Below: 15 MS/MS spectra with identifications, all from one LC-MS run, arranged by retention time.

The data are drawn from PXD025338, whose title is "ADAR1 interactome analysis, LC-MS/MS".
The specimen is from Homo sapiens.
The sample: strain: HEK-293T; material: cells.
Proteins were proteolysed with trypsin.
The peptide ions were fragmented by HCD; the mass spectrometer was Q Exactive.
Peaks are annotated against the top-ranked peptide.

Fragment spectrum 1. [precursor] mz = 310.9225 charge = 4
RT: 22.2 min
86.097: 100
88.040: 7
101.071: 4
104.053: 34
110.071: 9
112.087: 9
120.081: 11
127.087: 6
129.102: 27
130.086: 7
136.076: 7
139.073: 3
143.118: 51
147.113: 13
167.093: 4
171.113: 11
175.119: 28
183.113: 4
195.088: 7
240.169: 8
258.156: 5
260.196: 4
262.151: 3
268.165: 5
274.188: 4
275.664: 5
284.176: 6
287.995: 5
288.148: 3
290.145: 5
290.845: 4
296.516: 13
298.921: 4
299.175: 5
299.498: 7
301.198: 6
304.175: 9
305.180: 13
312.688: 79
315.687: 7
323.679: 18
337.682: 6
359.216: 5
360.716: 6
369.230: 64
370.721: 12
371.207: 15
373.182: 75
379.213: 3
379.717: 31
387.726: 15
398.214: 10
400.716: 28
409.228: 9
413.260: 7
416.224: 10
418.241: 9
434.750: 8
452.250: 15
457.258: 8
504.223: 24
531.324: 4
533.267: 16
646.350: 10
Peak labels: 175.119 = y1 | 284.176 = y4++ | 312.688 = y5++ | 369.230 = y6++ | 434.750 = y7++ | 258.156 = b2 | 373.182 = b3 | 504.223 = b4 | 413.260 = y3-NH3 | 275.664 = y4-NH3++ | 304.175 = y5-NH3++ | 360.716 = y6-NH3++ | 143.118 = internal-LG-CO | 167.093 = internal-GH-CO | 171.113 = internal-LG | 195.088 = internal-GH | 86.097 = imm(L/I) | 88.040 = imm(D) | 104.053 = imm(M) | 110.071 = imm(H) | 112.087 = imm(R-NH3)
Putative peptide: RTDMLGHVRR
Match confidence: confident
Next best: none found
Elemental formula: C50H89N21O14S | Monoisotopic mass: 1239.6619 Da | Error: -0.8 ppm | Share of listed intensity explained: 58% | Bonds covered: 6 of 9 | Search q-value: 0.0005

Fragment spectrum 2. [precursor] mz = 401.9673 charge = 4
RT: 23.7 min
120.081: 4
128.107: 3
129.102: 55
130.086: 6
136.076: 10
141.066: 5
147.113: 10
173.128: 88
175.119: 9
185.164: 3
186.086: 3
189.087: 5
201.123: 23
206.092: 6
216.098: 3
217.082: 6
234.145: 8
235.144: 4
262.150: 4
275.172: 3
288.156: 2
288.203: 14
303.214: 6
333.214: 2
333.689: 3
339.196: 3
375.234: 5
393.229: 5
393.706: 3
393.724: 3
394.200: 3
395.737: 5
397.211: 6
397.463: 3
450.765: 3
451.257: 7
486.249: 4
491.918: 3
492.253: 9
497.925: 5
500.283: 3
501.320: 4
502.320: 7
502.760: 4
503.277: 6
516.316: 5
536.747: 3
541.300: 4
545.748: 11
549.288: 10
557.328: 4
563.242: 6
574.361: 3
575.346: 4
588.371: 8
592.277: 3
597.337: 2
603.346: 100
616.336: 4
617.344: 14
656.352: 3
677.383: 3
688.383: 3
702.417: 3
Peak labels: 147.113 = y1 | 234.145 = y2 | 333.214 = y3 | 549.288 = y5 | 677.383 = y6 | 339.196 = y6++ | 395.737 = y7++ | 503.277 = y9++ | 497.925 = y13+++ | 486.249 = b4 | 129.102 = y1-H2O | 130.086 = y1-NH3 | 450.765 = y8-H2O++ | 451.257 = y8-NH3++ | 397.463 = p-H2O++++
Putative peptide: LKDENSQLKSEVSK
Match confidence: fairly confident
Next best: none found
Elemental formula: C67H117N19O26 | Monoisotopic mass: 1603.8417 Da | Error: -1.0 ppm | Share of listed intensity explained: 23% | Bonds covered: 9 of 13 | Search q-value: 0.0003

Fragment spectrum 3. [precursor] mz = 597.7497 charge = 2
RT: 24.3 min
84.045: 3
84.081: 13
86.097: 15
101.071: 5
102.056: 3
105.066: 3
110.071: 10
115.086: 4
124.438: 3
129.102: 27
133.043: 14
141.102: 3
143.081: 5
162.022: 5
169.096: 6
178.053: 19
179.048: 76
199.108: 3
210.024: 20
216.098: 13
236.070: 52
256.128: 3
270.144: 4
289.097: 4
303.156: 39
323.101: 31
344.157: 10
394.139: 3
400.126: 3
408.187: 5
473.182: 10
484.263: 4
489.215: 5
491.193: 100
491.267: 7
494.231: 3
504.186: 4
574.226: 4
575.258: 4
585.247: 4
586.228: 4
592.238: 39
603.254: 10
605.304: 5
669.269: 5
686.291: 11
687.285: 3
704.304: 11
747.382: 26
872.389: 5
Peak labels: 179.048 = y1 | 236.070 = y2 | 323.101 = y3 | 394.139 = y4 | 491.193 = y5 | 592.238 = y6 | 216.098 = b2 | 344.157 = b4 | 504.186 = b5 | 603.254 = b6 | 704.304 = b7 | 872.389 = b9 | 473.182 = y5-H2O | 574.226 = y6-H2O | 585.247 = b6-H2O | 586.228 = b6-NH3 | 686.291 = b7-H2O | 575.258 = a6 | 141.102 = internal-PA-CO | 169.096 = internal-PA | 199.108 = internal-TP | 256.128 = internal-PAS | 270.144 = internal-TPA | 289.097 = internal-GAC(cam) | 84.045 = imm(Q-NH3) | 101.071 = imm(Q) | 133.043 = imm(C(cam))
Putative peptide: SQGAC(cam)VTPASGC(cam)
Match confidence: confident
Next best: none found
Elemental formula: C45H75N15O19S2 | Monoisotopic mass: 1193.4805 Da | Error: +3.6 ppm | Share of listed intensity explained: 65% | Bonds covered: 9 of 11 | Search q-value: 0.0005

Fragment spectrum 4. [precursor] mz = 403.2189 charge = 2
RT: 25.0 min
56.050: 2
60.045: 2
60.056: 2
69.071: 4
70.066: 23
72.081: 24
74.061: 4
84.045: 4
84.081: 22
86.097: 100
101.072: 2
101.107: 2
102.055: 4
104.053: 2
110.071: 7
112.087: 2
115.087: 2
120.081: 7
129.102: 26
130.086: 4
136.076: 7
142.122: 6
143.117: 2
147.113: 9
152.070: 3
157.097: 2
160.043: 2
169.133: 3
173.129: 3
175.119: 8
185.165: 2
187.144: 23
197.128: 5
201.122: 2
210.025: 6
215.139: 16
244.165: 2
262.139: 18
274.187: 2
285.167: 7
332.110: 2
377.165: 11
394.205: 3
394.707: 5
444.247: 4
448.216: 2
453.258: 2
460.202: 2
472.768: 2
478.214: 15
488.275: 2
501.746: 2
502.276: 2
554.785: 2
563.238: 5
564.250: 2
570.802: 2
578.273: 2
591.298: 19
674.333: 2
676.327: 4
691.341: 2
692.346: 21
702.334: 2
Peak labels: 147.113 = y1 | 262.139 = y2 | 591.298 = y5 | 692.346 = y6 | 215.139 = b2 | 129.102 = y1-H2O | 130.086 = y1-NH3 | 674.333 = y6-H2O | 197.128 = b2-H2O | 187.144 = a2 | 394.707 = p-NH3++ | 60.045 = imm(S) | 74.061 = imm(T) | 84.045 = imm(E-H2O) | 84.081 = imm(K-NH3) | 86.097 = imm(L/I) | 101.107 = imm(K) | 102.055 = imm(E)
Putative peptide: LTSELDK
Match confidence: fairly confident
Next best: none found
Elemental formula: C34H60N8O14 | Monoisotopic mass: 804.4229 Da | Error: +0.4 ppm | Share of listed intensity explained: 59% | Bonds covered: 4 of 6 | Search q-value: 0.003

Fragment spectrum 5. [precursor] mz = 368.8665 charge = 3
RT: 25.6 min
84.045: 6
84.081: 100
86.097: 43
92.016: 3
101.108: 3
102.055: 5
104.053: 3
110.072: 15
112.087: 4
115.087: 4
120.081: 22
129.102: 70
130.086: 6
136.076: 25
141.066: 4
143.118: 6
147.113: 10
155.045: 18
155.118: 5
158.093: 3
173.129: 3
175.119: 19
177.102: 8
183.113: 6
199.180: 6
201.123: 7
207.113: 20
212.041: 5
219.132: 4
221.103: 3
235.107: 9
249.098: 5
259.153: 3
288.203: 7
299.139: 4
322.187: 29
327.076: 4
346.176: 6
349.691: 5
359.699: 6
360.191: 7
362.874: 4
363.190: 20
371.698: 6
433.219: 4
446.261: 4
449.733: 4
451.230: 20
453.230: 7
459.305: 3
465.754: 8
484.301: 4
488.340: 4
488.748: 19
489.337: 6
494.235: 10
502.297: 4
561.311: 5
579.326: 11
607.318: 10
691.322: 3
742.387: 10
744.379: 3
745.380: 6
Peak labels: 175.119 = y1 | 322.187 = y2 | 451.230 = y3 | 579.326 = y4 | 742.387 = y5 | 371.698 = y5++ | 453.230 = y6++ | 488.748 = y7++ | 158.093 = y1-NH3 | 433.219 = y3-H2O | 561.311 = y4-H2O | 183.113 = b2-NH3 | 346.176 = b3-NH3 | 101.108 = a1 | 363.190 = p-NH3+++ | 84.045 = imm(E-H2O) | 84.081 = imm(K-NH3) | 102.055 = imm(E) | 112.087 = imm(R-NH3) | 120.081 = imm(F) | 136.076 = imm(Y)
Putative peptide: KAYYKEFR
Match confidence: confident
Next best: none found
Elemental formula: C53H77N13O13 | Monoisotopic mass: 1103.5764 Da | Error: +1.2 ppm | Share of listed intensity explained: 47% | Bonds covered: 7 of 7 | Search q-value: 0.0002

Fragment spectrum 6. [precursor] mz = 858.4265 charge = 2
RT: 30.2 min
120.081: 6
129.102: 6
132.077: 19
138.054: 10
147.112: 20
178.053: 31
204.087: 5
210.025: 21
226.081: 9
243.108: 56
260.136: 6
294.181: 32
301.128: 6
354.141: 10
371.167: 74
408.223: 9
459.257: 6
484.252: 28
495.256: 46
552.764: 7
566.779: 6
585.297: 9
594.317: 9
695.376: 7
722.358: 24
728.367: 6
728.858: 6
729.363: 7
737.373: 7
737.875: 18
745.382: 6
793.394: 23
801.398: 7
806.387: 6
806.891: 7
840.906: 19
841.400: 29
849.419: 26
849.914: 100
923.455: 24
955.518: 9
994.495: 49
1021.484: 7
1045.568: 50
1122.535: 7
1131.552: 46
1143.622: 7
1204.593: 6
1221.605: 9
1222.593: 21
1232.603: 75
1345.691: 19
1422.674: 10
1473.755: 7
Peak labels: 147.112 = y1 | 294.181 = y2 | 408.223 = y3 | 495.256 = y4 | 594.317 = y5 | 695.376 = y6 | 923.455 = y8 | 994.495 = y9 | 1131.552 = y10 | 1232.603 = y11 | 1345.691 = y12 | 1473.755 = y13 | 737.373 = y13++ | 801.398 = y14++ | 243.108 = b2 | 371.167 = b3 | 484.252 = b4 | 585.297 = b5 | 722.358 = b6 | 793.394 = b7 | 1021.484 = b9 | 1122.535 = b10 | 1221.605 = b11 | 1422.674 = b13 | 129.102 = y1-H2O | 728.367 = y13-H2O++ | 728.858 = y13-NH3++ | 226.081 = b2-NH3 | 354.141 = b3-NH3 | 552.764 = b10-H2O++ | 849.419 = p-H2O++ | 849.914 = p-NH3++ | 120.081 = imm(F) | 729.363 = y13-NH3++ M+1
Putative peptide: NQQITHANNTVSNFK
Match confidence: confident
Next best: none found
Elemental formula: C72H114N24O25 | Monoisotopic mass: 1714.8387 Da | Error: -0.1 ppm | Share of listed intensity explained: 73% | Bonds covered: 13 of 14 | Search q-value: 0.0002

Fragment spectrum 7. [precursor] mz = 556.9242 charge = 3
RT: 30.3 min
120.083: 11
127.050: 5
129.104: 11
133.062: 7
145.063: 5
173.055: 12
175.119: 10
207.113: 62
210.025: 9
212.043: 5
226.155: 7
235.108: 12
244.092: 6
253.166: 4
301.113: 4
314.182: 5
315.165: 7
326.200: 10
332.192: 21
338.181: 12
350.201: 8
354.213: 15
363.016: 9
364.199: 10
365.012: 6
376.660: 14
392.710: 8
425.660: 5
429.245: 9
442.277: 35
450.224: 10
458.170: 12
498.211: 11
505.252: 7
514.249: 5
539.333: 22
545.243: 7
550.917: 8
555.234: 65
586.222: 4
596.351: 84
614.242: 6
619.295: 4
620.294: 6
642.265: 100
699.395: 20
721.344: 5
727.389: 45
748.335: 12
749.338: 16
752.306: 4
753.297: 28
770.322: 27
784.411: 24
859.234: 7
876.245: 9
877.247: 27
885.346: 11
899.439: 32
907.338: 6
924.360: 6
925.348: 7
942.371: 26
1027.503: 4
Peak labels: 175.119 = y1 | 338.181 = y2 | 498.211 = y3 | 555.234 = y4 | 642.265 = y5 | 770.322 = y6 | 885.346 = y7 | 942.371 = y8 | 614.242 = y11++ | 442.277 = b4 | 539.333 = b5 | 596.351 = b6 | 727.389 = b7 | 364.199 = b7++ | 784.411 = b8 | 392.710 = b8++ | 899.439 = b9 | 450.224 = b9++ | 1027.503 = b10 | 514.249 = b10++ | 752.306 = y6-H2O | 753.297 = y6-NH3 | 376.660 = y6-H2O++ | 924.360 = y8-H2O | 925.348 = y8-NH3 | 253.166 = b2-NH3 | 354.213 = b3-NH3 | 505.252 = b10-H2O++ | 699.395 = a7 | 550.917 = p-H2O+++ | 173.055 = internal-GD | 244.092 = internal-DQ | 301.113 = internal-GDQ | 458.170 = internal-PGMGD
Putative peptide: LRTAPGMGDQSGC(cam)YR
Match confidence: confident
Next best: none found
Elemental formula: C67H109N23O23S2 | Monoisotopic mass: 1667.7508 Da | Error: -0.0 ppm | Share of listed intensity explained: 69% | Bonds covered: 11 of 14 | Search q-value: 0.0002

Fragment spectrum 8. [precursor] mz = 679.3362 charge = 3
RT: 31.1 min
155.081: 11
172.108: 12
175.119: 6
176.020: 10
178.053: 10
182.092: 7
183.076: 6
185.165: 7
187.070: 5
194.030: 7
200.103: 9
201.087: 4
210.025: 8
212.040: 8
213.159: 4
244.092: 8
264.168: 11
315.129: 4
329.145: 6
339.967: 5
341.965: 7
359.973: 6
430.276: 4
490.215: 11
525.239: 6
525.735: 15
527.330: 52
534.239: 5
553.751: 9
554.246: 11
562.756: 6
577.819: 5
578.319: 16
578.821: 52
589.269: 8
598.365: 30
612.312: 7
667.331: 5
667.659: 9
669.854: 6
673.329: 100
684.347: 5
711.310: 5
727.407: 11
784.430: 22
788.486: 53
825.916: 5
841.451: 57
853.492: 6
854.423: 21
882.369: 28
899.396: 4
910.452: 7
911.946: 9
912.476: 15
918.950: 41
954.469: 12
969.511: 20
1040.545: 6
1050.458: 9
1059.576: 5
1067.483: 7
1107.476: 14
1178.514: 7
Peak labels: 175.119 = y1 | 430.276 = y4 | 527.330 = y5 | 264.168 = y5++ | 598.365 = y6 | 727.407 = y7 | 784.430 = y8 | 841.451 = y9 | 969.511 = y11 | 1040.545 = y12 | 825.916 = y19++ | 854.423 = y20++ | 918.950 = y21++ | 954.469 = y22++ | 200.103 = b2 | 329.145 = b3 | 899.396 = b10 | 1067.483 = b12 | 562.756 = b13++ | 182.092 = b2-H2O | 183.076 = b2-NH3 | 711.310 = b7-NH3 | 882.369 = b10-NH3 | 490.215 = b11-NH3++ | 1050.458 = b12-NH3 | 525.239 = b12-H2O++ | 525.735 = b12-NH3++ | 1107.476 = b13-NH3 | 553.751 = b13-H2O++ | 554.246 = b13-NH3++ | 1178.514 = b14-NH3 | 589.269 = b14-H2O++ | 172.108 = a2 | 673.329 = p-H2O+++ | 155.081 = internal-GP | 187.070 = internal-EG | 201.087 = internal-AE | 244.092 = internal-EGG | 315.129 = internal-AEGG
Putative peptide: QAEGGERGGGPAGAGGEAPAALR
Match confidence: confident
Next best: none found
Elemental formula: C82H134N30O31 | Monoisotopic mass: 2034.9831 Da | Error: +1.8 ppm | Share of listed intensity explained: 69% | Bonds covered: 15 of 22 | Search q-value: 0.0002

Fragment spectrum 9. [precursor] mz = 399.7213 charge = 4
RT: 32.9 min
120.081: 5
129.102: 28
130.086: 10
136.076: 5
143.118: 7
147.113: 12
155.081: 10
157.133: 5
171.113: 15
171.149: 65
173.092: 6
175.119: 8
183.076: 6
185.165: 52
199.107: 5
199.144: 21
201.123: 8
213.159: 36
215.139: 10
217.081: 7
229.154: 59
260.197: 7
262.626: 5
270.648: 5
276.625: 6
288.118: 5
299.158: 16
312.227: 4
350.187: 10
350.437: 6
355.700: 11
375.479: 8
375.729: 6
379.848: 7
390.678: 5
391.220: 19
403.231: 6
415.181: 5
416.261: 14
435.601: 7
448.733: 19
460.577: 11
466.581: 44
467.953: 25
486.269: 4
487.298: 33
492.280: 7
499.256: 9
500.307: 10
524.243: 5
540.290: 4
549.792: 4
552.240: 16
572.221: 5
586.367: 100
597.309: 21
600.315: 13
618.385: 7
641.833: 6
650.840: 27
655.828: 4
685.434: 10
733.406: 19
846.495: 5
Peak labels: 147.113 = y1 | 260.197 = y2 | 618.385 = y5 | 733.406 = y6 | 846.495 = y7 | 492.280 = y8++ | 549.792 = y9++ | 600.315 = y10++ | 650.840 = y11++ | 466.581 = y12+++ | 350.187 = y12++++ | 199.144 = b2 | 129.102 = y1-H2O | 130.086 = y1-NH3 | 500.307 = y4-NH3 | 641.833 = y11-H2O++ | 171.149 = a2 | 415.181 = internal-PTTD | 552.240 = internal-PTTDH | 350.437 = y12++++ M+1
Putative peptide: VVPTTDHIDTEKLK
Match confidence: confident
Next best: none found
Elemental formula: C70H118N18O24 | Monoisotopic mass: 1594.8566 Da | Error: -0.3 ppm | Share of listed intensity explained: 34% | Bonds covered: 10 of 13 | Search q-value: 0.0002

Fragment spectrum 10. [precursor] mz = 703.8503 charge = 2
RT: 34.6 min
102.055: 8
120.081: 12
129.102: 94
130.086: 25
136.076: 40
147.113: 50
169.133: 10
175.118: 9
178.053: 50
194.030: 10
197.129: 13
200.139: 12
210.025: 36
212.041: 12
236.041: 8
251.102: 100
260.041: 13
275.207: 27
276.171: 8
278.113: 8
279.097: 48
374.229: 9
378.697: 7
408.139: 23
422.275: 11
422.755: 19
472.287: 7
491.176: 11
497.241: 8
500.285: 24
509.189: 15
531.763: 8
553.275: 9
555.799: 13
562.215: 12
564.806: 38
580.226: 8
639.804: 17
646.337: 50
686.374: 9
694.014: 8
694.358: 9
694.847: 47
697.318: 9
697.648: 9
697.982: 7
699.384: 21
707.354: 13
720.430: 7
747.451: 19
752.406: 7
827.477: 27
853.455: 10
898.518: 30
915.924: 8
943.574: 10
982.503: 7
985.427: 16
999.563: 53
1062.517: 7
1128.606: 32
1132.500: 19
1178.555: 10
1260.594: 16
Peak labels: 147.113 = y1 | 275.207 = y2 | 422.275 = y3 | 699.384 = y5 | 827.477 = y6 | 898.518 = y7 | 999.563 = y8 | 500.285 = y8++ | 1128.606 = y9 | 564.806 = y9++ | 646.337 = y10++ | 279.097 = b2 | 408.139 = b3 | 509.189 = b4 | 580.226 = b5 | 985.427 = b8 | 1132.500 = b9 | 1260.594 = b10 | 129.102 = y1-H2O | 130.086 = y1-NH3 | 555.799 = y9-H2O++ | 491.176 = b4-H2O | 562.215 = b5-H2O | 251.102 = a2 | 694.847 = p-H2O++ | 200.139 = internal-AK | 276.171 = internal-FK | 278.113 = internal-NY | 553.275 = internal-KNYF | 102.055 = imm(E) | 120.081 = imm(F) | 136.076 = imm(Y)
Putative peptide: DYETAKNYFKK
Match confidence: confident
Next best: none found
Elemental formula: C65H95N15O20 | Monoisotopic mass: 1405.6878 Da | Error: -1.2 ppm | Share of listed intensity explained: 70% | Bonds covered: 9 of 10 | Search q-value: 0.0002

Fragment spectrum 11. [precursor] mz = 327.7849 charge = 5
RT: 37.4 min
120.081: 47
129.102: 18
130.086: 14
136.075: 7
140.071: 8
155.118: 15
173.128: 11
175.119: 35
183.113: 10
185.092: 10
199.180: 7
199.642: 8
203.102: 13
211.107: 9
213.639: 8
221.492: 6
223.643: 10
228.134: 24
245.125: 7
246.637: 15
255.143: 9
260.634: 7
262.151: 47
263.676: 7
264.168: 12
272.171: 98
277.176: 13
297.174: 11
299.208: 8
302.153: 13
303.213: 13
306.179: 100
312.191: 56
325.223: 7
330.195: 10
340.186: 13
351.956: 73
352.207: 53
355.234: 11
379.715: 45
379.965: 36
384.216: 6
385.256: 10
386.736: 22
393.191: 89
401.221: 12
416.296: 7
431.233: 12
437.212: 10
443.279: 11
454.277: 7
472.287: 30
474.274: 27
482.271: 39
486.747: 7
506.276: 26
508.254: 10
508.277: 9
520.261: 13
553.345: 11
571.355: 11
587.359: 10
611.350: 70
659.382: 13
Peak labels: 175.119 = y1 | 303.213 = y2 | 416.296 = y3 | 659.382 = y5 | 330.195 = y5++ | 386.736 = y6++ | 443.279 = y7++ | 264.168 = y4-NH3++ | 203.102 = a2
Putative peptide: TEPREHLLDQLKR
Match confidence: fairly confident
Next best: none found
Elemental formula: C70H119N23O22 | Monoisotopic mass: 1633.8900 Da | Error: -1.2 ppm | Share of listed intensity explained: 10% | Bonds covered: 6 of 12 | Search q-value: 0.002

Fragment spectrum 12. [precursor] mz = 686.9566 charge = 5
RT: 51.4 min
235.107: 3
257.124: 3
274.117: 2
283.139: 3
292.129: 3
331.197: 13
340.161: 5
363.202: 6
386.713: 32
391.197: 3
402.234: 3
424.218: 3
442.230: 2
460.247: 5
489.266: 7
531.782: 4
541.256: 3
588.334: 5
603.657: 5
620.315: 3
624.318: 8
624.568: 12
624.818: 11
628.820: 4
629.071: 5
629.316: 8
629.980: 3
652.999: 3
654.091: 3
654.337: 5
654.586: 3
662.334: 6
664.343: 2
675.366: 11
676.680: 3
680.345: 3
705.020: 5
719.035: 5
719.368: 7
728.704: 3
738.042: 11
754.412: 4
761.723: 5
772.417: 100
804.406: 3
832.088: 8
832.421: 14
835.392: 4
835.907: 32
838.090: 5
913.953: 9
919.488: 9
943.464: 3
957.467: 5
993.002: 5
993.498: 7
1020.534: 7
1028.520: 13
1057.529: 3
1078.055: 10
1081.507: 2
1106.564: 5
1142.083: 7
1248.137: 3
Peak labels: 331.197 = y3 | 402.234 = y4 | 489.266 = y5 | 588.334 = y6 | 675.366 = y7 | 772.417 = y8 | 386.713 = y8++ | 919.488 = y9 | 460.247 = y9++ | 1020.534 = y10 | 624.318 = y29^5 | 531.782 = b10++ | 943.464 = b16++ | 629.316 = b16+++ | 993.002 = b17++ | 662.334 = b17+++ | 1028.520 = b18++ | 1078.055 = b19++ | 719.035 = b19+++ | 1106.564 = b20++ | 738.042 = b20+++ | 1142.083 = b21++ | 761.723 = b21+++ | 804.406 = b22+++ | 838.090 = b23+++ | 754.412 = y8-H2O | 257.124 = internal-GAQ | 292.129 = internal-QY | 442.230 = internal-PSVSA | 664.343 = internal-PKFQY | 719.368 = b19+++ M+1 | 993.498 = b17++ M+1
Putative peptide: LLSKEGPAHEPKFQYC(cam)VAVGAQTFPSVSAPSK
Match confidence: fairly confident
Next best: none found
Elemental formula: C155H240N40O46S | Monoisotopic mass: 3429.7391 Da | Error: +2.2 ppm | Share of listed intensity explained: 64% | Bonds covered: 16 of 31 | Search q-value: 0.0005

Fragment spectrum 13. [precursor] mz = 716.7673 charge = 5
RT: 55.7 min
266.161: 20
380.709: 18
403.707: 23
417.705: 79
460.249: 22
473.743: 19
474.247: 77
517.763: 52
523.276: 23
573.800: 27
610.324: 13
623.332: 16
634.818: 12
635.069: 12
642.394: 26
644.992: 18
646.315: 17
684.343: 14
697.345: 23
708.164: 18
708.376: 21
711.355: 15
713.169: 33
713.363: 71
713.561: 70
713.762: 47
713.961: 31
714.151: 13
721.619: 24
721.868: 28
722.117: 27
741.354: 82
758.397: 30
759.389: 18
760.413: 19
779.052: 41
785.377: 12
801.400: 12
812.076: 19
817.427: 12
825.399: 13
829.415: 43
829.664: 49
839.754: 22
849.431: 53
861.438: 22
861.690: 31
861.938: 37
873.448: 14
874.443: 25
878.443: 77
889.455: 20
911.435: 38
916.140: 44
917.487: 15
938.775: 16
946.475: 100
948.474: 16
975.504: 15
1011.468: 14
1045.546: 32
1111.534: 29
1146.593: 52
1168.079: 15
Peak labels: 760.413 = y6 | 380.709 = y6++ | 889.455 = y7 | 946.475 = y8 | 473.743 = y8++ | 1045.546 = y9 | 523.276 = y9++ | 1146.593 = y10 | 573.800 = y10++ | 623.332 = y11++ | 849.431 = y22+++ | 878.443 = y23+++ | 916.140 = y24+++ | 266.161 = b2 | 697.345 = b6 | 417.705 = b7++ | 474.247 = b8++ | 517.763 = b9++ | 1111.534 = b19++ | 741.354 = b19+++ | 1168.079 = b20++ | 779.052 = b20+++ | 812.076 = b21+++ | 713.169 = p-H2O^5 | 713.363 = p-NH3^5 | 713.561 = p-NH3^5 M+1 | 713.762 = p-NH3^5 M+2 | 713.961 = p-NH3^5 M+3
Putative peptide: HKNMSVHLSPC(cam)FRDVQIGDIVTVGEC(cam)RPLSK
Match confidence: fairly confident
Next best: none found
Elemental formula: C153H251N47O46S3 | Monoisotopic mass: 3578.7908 Da | Error: +2.6 ppm | Share of listed intensity explained: 61% | Bonds covered: 12 of 30 | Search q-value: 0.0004

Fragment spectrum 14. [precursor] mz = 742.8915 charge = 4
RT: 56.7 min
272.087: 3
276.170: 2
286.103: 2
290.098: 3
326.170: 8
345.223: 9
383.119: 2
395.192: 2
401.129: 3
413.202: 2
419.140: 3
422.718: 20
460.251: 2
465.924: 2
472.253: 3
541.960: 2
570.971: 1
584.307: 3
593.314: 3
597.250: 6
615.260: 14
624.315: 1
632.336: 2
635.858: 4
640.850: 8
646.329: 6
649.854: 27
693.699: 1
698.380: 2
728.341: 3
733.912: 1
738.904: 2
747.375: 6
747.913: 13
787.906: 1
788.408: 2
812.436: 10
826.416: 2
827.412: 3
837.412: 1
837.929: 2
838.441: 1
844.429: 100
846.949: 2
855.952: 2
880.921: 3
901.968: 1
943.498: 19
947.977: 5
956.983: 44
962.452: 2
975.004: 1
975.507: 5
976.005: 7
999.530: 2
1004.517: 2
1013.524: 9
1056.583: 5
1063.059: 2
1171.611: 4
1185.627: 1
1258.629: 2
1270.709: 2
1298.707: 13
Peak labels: 345.223 = y3 | 460.251 = y4 | 646.329 = y5 | 747.375 = y6 | 844.429 = y7 | 422.718 = y7++ | 943.498 = y8 | 472.253 = y8++ | 1056.583 = y9 | 1171.611 = y10 | 1258.629 = y11 | 1185.627 = b11 | 593.314 = b11++ | 1298.707 = b12 | 649.854 = b12++ | 698.380 = b13++ | 465.924 = b13+++ | 747.913 = b14++ | 812.436 = b15++ | 541.960 = b15+++ | 855.952 = b16++ | 570.971 = b16+++ | 956.983 = b18++ | 1013.524 = b19++ | 1063.059 = b20++ | 826.416 = y7-H2O | 584.307 = b11-H2O++ | 640.850 = b12-H2O++ | 738.904 = b14-H2O++ | 846.949 = b16-H2O++ | 947.977 = b18-H2O++ | 1004.517 = b19-H2O++ | 1270.709 = a12 | 272.087 = internal-SSD-H2O | 290.098 = internal-SSD | 326.170 = internal-PVE | 413.202 = internal-PVES | 419.140 = internal-ESSD | 615.260 = internal-PVESSD
Putative peptide: LRTKVENGEGTIPVESSDIVPTWDGIR
Match confidence: confident
Next best: none found
Elemental formula: C129H210N36O44 | Monoisotopic mass: 2967.5302 Da | Error: +2.3 ppm | Share of listed intensity explained: 86% | Bonds covered: 14 of 26 | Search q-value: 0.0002

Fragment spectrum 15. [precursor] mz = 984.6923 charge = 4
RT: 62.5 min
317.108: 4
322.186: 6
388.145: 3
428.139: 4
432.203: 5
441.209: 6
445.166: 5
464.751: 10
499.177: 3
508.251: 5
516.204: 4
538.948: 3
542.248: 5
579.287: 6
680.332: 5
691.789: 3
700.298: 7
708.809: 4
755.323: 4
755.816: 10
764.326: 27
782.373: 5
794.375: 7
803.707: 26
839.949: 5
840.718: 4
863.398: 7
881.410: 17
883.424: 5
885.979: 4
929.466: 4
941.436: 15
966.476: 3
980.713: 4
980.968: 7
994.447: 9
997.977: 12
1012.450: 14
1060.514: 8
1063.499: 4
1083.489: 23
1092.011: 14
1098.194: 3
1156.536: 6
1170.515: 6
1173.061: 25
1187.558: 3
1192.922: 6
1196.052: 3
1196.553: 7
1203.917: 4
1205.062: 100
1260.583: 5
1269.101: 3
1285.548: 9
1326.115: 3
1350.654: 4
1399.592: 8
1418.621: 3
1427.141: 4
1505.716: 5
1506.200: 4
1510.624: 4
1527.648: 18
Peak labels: 1350.654 = y11 | 941.436 = y16++ | 997.977 = y17++ | 1063.499 = y18++ | 1092.011 = y19++ | 1156.536 = y20++ | 1205.062 = y21++ | 803.707 = y21+++ | 1326.115 = y23++ | 1427.141 = y25++ | 322.186 = b3 | 508.251 = b5 | 579.287 = b6 | 680.332 = b7 | 794.375 = b8 | 881.410 = b9 | 441.209 = b9++ | 1012.450 = b10 | 1083.489 = b11 | 542.248 = b11++ | 1170.515 = b12 | 1285.548 = b13 | 1399.592 = b14 | 700.298 = b14++ | 1527.648 = b15 | 764.326 = b15++ | 1173.061 = y21-CH4SO++ | 1196.052 = y21-H2O++ | 1196.553 = y21-NH3++ | 1260.583 = y22-NH3++ | 1418.621 = y25-NH3++ | 863.398 = b9-H2O | 432.203 = b9-H2O++ | 994.447 = b10-H2O | 691.789 = b14-NH3++ | 1510.624 = b15-NH3 | 755.323 = b15-H2O++ | 755.816 = b15-NH3++ | 317.108 = internal-SDN | 388.145 = internal-ASDN | 445.166 = internal-SDNQ
Putative peptide: ALHGEATNSMASDNQPEGMISESLDNLESM(ox)M(ox)PNKVR
Match confidence: confident
Next best: none found
Elemental formula: C158H259N47O62S4 | Monoisotopic mass: 3934.7442 Da | Error: -1.0 ppm | Share of listed intensity explained: 81% | Bonds covered: 18 of 35 | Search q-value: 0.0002